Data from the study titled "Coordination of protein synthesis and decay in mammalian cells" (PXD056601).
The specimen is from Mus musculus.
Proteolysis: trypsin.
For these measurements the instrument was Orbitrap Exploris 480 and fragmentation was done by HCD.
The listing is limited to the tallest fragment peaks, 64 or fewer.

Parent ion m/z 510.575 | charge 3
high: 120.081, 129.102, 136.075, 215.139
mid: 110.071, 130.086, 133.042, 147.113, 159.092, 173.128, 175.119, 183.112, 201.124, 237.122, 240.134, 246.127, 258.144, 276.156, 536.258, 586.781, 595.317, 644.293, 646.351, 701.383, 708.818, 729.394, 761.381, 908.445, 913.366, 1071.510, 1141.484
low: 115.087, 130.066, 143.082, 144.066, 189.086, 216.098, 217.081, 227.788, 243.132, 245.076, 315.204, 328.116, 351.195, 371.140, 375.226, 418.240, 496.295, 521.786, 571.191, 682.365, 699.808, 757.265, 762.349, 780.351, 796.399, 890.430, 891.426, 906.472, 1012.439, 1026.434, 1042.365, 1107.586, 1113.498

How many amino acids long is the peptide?
It contains 12 residues.

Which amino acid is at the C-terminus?
Lysine [K].

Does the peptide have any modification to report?
Negative.

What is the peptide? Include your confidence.
  LEDTYFDRDVEK (confidence 0.99)

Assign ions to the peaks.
{"120.081": "immonium F", "129.102": "y1-H2O", "130.066": "y2-NH3 2+", "130.086": "y1-NH3", "136.075": "immonium Y", "147.113": "y1", "189.086": "int(DT-CO)", "215.139": "a2", "217.081": "int(DT)", "243.132": "b2", "245.076": "int(ED)", "258.144": "y2-H2O", "276.156": "y2", "375.226": "y3", "536.258": "y8 2+", "586.781": "y9 2+", "644.293": "y10 2+", "646.351": "y5", "699.808": "y11-H2O 2+", "708.818": "y11 2+", "761.381": "y6", "890.430": "y7-H2O", "891.426": "y7-NH3", "908.445": "y7", "1071.510": "y8"}